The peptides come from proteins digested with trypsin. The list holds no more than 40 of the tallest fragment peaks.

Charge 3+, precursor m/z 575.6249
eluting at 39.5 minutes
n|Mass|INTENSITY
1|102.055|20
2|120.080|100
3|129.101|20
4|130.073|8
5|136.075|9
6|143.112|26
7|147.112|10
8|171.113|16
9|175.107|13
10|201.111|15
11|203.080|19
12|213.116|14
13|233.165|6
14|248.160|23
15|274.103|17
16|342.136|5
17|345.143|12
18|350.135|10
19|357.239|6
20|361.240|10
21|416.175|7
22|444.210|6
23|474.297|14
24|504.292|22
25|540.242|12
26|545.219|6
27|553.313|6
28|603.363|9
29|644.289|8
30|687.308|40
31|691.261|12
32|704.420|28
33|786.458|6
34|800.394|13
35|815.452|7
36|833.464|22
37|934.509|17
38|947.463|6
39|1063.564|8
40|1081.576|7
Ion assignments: 147.112: y1; 248.160: y2; 361.240: y3; 603.363: y5; 704.420: y6; 833.464: y7; 934.509: y8; 1081.576: y9; 171.113: b2; 444.210: b5; 644.289: b7; 129.101: y1-H2O; 815.452: y7-H2O; 1063.564: y9-H2O; 274.103: ASD internal; 102.055: imm(E); 120.080: imm(F)
Peptide call: VASDAAEFTETELITK [very strong, 99%]
Monoisotopic mass: 1723.8516 Da
Precursor error: +0.7 ppm
Intensity explained: 53%
Residues the ladder does not order: V1-A2, S3-A5, A6-E7, E12-L13